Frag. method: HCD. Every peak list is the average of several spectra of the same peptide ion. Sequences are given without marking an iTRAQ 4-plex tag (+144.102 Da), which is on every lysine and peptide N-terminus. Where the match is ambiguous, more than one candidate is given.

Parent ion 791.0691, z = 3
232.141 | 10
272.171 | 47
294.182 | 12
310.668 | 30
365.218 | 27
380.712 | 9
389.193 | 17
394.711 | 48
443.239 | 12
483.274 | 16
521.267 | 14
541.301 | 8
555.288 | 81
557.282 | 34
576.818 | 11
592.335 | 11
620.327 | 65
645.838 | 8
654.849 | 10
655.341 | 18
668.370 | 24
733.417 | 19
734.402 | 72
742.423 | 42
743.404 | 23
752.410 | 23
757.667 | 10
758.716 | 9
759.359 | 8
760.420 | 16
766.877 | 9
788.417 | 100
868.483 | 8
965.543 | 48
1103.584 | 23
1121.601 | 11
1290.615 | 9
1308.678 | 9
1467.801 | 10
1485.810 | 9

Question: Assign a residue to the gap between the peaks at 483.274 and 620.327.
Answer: The step is 137.053; histidine (H) has residue mass 137.059 and matches it.

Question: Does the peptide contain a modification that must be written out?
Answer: Modified: yes (phosphorylation on S13).

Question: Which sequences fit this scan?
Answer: {"SPPGHPAPPVASS(ph)PTVIPGEPR": "90%", "SPPGHPAPPVAS(ph)SPTVIPGEPR": "5%"}
Localization is not certain.

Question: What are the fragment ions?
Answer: 232.141 = b1 | 272.171 = y2 | 294.182 = int. PPV | 310.668 = b5²⁺ | 365.218 = int. APPV | 389.193 = int. PPGH | 394.711 = b7²⁺ | 443.239 = b8²⁺ | 483.274 = b4 | 541.301 = b10²⁺ | 555.288 = y5 | 557.282 = int. PPGHPA | 576.818 = b11²⁺ | 592.335 = a5 | 620.327 = b5 | 654.849 = b13-H3PO4²⁺ | 668.370 = y6 | 743.404 = y15-H3PO4²⁺ | 760.420 = a7 | 788.417 = b7 | 868.483 = y8 | 965.543 = y9 | 1121.601 = y11-H3PO4 | 1290.615 = y12 | 1308.678 = b13-H3PO4 | 1485.810 = y15-H3PO4

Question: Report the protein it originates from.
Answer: Interleukin-3 receptor class 2 subunit beta (Csf2rb2, P26954), residues 778 to 799 (other genes whose proteins hold it: 1).

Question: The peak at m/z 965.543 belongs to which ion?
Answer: m/z 965.543: y9, the last 9 residues (PTVIPGEPR), charge 1+.

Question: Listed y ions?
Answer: y2, y5, y6, y8, y9 and y12.